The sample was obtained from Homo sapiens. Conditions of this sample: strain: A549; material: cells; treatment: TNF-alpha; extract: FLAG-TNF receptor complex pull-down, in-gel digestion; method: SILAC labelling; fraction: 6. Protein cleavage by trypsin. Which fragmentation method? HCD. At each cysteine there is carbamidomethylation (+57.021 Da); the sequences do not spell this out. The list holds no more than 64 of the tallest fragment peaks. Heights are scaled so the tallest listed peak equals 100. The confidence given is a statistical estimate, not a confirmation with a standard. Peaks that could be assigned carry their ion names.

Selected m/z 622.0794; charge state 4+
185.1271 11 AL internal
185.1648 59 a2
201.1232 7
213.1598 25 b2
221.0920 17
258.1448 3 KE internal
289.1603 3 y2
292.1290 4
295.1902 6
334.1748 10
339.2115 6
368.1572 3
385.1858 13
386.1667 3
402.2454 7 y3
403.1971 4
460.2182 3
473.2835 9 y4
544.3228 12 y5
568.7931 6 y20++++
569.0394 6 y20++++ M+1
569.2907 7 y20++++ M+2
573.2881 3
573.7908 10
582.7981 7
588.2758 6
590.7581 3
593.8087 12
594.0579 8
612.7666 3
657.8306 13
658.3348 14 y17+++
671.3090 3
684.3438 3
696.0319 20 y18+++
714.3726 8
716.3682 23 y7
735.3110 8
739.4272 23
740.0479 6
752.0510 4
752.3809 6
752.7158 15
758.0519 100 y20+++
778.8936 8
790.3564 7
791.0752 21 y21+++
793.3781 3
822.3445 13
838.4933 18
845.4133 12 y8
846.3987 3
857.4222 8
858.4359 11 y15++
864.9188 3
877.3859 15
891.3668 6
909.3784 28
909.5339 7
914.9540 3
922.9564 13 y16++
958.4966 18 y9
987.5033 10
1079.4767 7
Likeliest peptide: LVGEIKEEEKNEKLEGDAALNR isolated at M+1 0.90
Formula: C105H178N30O39
Intensity explained: 51%
Bonds covered: 13 of 21
From protein: Protein SGT1 homolog (SUGT1, Q9Y2Z0)
Residues: 290-311
Protein's organism: Homo sapiens
Order not shown by the fragments: G3-E4, E8-K13, G16-D17, N21-R22